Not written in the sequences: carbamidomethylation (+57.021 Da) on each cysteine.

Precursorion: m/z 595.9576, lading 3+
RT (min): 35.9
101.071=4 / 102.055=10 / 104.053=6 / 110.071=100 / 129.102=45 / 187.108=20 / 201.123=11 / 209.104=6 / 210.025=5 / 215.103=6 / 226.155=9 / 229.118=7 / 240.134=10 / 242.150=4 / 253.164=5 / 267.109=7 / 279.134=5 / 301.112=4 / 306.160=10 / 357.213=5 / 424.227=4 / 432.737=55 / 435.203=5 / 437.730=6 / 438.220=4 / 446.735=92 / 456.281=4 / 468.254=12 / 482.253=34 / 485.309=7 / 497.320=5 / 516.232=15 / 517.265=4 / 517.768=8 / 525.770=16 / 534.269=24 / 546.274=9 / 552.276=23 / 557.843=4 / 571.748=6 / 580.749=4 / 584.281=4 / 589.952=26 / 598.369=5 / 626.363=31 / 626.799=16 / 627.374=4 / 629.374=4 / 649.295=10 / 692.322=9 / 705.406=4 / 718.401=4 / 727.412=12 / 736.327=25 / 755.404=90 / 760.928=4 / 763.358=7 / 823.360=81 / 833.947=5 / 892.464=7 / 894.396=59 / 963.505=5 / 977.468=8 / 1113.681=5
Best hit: IRNIEEHASSDVERM
Estimated probability: 0.99
Modifications: none
Mass error: +1.9 ppm
Intensity explained: 73%
Source protein: Ras-related protein Rab-8B (RAB8B, Q92930)
Specificity: one end was not made by the enzyme
Residues the ladder does not order: I1-I4, R14-M15
Ions assigned:
- imm. H, 110.07
- b7^2, 446.74
- b6, 755.40
- y7, 823.36
- y8, 894.40
- b8^2, 482.25
- b5, 626.36
- prec-H2O^3, 589.95
- y6, 736.33
- y4, 534.27
- internal-DV-CO, 187.11
- b11^2, 626.80
- b9^2, 525.77
- y9^2, 516.23
- a6, 727.41
- internal-VE-CO, 201.12
- imm. E, 102.06
- y2, 306.16
- y5, 649.30
- internal-VE, 229.12
- internal-EH, 267.11
- b7, 892.46
- y10-H2O^2, 571.75
- b7-H2O^2, 437.73
- internal-HA, 209.10
- imm. M, 104.05
- internal-DV, 215.10
- b4, 497.32
- y3, 435.20
- a5, 598.37
- b8, 963.51
- b2-NH3, 253.16
- b7-NH3^2, 438.22
- y10^2, 580.75

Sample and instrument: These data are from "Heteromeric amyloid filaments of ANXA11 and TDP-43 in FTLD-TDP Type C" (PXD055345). The sample comes from Homo sapiens. Protease for the digest: chymotrypsin. Recorded with HCD fragmentation (instrument: Q Exactive Plus).